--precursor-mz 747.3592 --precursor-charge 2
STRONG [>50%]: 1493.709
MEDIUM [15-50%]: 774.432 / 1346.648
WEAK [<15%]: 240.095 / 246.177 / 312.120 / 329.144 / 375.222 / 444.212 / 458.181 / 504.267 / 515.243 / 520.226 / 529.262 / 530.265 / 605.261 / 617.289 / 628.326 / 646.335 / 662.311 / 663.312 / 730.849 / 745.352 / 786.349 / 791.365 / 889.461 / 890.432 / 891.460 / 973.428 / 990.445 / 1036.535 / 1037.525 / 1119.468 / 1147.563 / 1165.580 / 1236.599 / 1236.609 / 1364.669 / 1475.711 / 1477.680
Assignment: (+42.01)-SQAEFDKAAEEVK, 99%
Mods: acetylation on the N-terminus; Chemical formula: C64H100N16O25; Calculated mass: 1492.7046 Da; Precursor mass error: -0.5 ppm; Explained intensity: 76%; Backbone bonds with an ion: 10 of 12; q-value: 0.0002; Protein match: Acyl-CoA-binding protein (Dbi, P31786); Protein positions: 2-14; Measured neutral mass: 1492.704 Da; Order not shown by the fragments: V12-K13
Assigned peaks:
ion	m/z
b2-H2O	240.095
y2	246.177
b3-NH3	312.120
b3	329.144
y3	375.222
b4	458.181
y4	504.267
b5	605.261
y6-H2O	628.326
y6	646.335
y7	774.432
y8	889.461
b9-NH3	973.428
b9	990.445
y9	1036.535
y10-H2O	1147.563
y10	1165.580
y11	1236.609
y12-H2O	1346.648
y12	1364.669
precursor	1493.709

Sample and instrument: Biological source: Mus musculus. Sample details: material: sperm from caudal epididymis; time: 8 weeks old; multiplexed genotypes: Tmem232 knockout and wild type. Digestion was done with trypsin. The mass spectrometer used for acquisition was timsTOF Pro. Fragment m/z values are singly charged equivalents where a charge could be assigned, and as recorded otherwise.